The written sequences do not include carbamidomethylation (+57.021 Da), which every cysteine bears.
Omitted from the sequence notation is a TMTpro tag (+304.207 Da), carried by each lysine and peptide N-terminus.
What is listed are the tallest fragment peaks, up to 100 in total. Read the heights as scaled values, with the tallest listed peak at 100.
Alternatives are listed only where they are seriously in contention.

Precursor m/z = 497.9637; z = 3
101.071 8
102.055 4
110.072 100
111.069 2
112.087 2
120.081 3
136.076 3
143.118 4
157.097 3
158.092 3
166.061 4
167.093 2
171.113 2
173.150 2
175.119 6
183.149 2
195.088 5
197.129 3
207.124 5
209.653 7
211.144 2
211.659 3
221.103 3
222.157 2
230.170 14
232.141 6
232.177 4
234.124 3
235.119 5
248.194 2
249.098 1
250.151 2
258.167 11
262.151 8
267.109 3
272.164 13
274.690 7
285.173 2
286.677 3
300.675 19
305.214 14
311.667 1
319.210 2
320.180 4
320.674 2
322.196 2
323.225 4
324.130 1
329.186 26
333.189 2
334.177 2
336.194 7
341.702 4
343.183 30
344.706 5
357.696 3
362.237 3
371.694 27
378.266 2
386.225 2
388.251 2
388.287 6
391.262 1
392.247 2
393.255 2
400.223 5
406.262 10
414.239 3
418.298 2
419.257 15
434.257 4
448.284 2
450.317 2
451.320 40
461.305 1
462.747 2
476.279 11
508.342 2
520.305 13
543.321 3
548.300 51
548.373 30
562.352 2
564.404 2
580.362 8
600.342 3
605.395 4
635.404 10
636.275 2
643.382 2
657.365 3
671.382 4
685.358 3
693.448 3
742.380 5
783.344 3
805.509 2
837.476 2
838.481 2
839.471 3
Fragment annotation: 451.320 y1 +K | 580.362 y2 +E | 693.448 y3 +I | 406.262 b1 +T | 543.321 b2 +H | 272.164 b2²⁺ | 600.342 b3 +G | 300.675 b3²⁺ | 671.382 b4 +A | 336.194 b4²⁺ | 400.223 b5²⁺ +Q | 562.352 y2-H2O | 378.266 a1 | 643.382 a4 | 101.071 Q immonium | 102.055 E immonium | 110.072 H immonium | 305.214 tag ion
Suggested sequence: THGAQIEK (confident, 99%)
Modifications: only the fixed ones
Calculated monoisotopic mass: 1490.8702 Da
Error: -0.6 ppm
Matched intensity: 36%
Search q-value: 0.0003
Probable second peptide in the scan: NEHGISPK, 3+, precursor 497.29. Ions: 548.300 b2 | 548.373 y2 | 635.404 y3 | 685.358 b3 | 742.380 b4 | 805.509 y5

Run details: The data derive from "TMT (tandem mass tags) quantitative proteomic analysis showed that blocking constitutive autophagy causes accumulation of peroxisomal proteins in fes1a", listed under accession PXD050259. Organism: Arabidopsis thaliana. The sample: material: seedlings; medium: MS solid medium. The digest was prepared with trypsin. MS/MS on Q Exactive HF, fragmentation by HCD.